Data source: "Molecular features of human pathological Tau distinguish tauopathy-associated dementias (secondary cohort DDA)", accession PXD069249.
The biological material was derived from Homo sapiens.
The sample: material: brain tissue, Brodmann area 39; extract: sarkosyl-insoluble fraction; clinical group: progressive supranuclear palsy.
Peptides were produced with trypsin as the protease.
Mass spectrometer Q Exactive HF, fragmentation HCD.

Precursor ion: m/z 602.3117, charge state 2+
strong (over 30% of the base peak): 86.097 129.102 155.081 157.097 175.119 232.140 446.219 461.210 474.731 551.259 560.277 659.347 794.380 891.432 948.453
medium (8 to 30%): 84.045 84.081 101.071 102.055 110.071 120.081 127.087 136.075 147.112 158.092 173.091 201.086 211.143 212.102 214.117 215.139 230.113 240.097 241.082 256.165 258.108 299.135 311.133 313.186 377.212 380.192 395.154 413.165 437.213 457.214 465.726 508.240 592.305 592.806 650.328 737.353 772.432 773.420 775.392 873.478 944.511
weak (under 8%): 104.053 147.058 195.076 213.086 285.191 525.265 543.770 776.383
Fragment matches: y1 175.119; y3 377.212; y4 551.259; y5 650.328; y6 737.353; y7 794.380; y8 891.432; y8^2 446.219; y9 948.453; y9^2 474.731; b2 157.097; b3 256.165; b4 313.186; y1-NH3 158.092; y8-H2O^2 437.213; y9-H2O^2 465.726; y11-H2O^2 543.770; a2 129.102; a4 285.191; int. GP-CO 127.087; int. GP 155.081; int. GPG 212.102; int. GVG 214.117; int. GPGS 299.135
Ranked matches: {"VGVGPGSVC[+71.0371]TTR": "90%"}
Elemental formula: C49H86N16O17S
Theoretical neutral mass: 1202.6078 Da
Error: +0.9 ppm
Share of listed intensity explained: 51%
Bonds covered: 9 of 11
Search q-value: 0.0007
From protein: GMP reductase 1 (GMPR, P36959)
Position in protein: 178-189
Neutral mass: 1202.609 Da
Stretches of unproven order: V1-G2